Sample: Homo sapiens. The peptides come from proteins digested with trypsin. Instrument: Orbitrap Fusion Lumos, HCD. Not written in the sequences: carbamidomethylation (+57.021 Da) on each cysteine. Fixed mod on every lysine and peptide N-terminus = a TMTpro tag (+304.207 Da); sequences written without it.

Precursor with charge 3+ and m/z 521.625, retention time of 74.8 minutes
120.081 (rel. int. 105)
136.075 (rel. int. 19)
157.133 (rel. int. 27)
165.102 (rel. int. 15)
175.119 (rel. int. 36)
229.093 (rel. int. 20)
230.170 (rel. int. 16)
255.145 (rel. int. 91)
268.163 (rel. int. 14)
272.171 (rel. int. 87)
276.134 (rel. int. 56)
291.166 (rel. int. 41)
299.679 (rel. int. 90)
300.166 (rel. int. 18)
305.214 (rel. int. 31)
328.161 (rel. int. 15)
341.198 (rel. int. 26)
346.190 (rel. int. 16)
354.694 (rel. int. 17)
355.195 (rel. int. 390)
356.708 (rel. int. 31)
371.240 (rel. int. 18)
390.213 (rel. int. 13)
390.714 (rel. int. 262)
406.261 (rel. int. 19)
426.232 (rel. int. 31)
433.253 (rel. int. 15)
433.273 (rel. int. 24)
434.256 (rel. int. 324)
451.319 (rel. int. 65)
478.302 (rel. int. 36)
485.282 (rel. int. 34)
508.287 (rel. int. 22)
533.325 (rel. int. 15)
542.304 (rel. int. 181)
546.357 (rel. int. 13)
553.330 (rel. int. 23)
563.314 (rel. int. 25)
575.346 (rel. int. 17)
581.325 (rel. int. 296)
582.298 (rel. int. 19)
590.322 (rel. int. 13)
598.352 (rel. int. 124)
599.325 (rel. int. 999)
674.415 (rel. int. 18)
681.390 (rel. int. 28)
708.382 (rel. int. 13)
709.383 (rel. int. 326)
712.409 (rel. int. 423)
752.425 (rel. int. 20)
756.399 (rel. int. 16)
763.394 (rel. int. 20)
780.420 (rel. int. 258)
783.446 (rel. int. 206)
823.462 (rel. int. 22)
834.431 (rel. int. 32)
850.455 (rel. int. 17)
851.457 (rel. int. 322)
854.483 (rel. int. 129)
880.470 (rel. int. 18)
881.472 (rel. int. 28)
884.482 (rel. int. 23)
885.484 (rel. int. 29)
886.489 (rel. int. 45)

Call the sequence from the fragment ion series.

Precursor (3+) at m/z 521.625: neutral mass 1561.853 Da.

Take water plus a proton (19.018) as the start and read the y series from the C-terminus:
y1 175.119: +156.101 = R
y2 272.171: +97.052 = P
y3 371.240: +99.069 = V
y4 485.282: +114.042 = N
y5 542.304: +57.022 = G
y6 599.325: +57.021 = G
y7 712.409: +113.084 = L/I
y8 783.446: +71.037 = A
y9 854.483: +71.037 = A
From the last y ion to the intact peptide (MH+): 708.38 = an unresolved gap

b series, reading in from the N-terminus, initial value a proton (1.007):
b1 434.256: +433.249 = E with the terminal +304.21
b2 581.325: +147.069 = F
b3 709.383: +128.058 = Q
b4 780.420: +71.037 = A
b5 851.457: +71.037 = A

We match the spectrum to EFQAALGGNVPR, calculated mass 1561.854 Da. The masses do not tell L from I, so that choice is not read from the ladders.

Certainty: very high, 99%
Peaks accounted for:
m/z 120.081: immonium F
m/z 175.119: y1+
m/z 229.093: GGN internal
m/z 255.145: y2-NH3+
m/z 272.171: y2+
m/z 276.134: FQ internal
m/z 300.166: y6++
m/z 305.214: whole tag
m/z 328.161: GGNV internal
m/z 356.708: y7++
m/z 371.240: y3+
m/z 406.261: a1+
m/z 434.256: b1+
m/z 485.282: y4+
m/z 542.304: y5+
m/z 553.330: a2+
m/z 563.314: b2-H2O+
m/z 581.325: b2+
m/z 582.298: y6-NH3+
m/z 599.325: y6+
m/z 681.390: a3+
m/z 709.383: b3+
m/z 712.409: y7+
m/z 752.425: a4+
m/z 763.394: b4-NH3+
m/z 780.420: b4+
m/z 783.446: y8+
m/z 823.462: a5+
m/z 834.431: b5-NH3+
m/z 851.457: b5+
m/z 854.483: y9+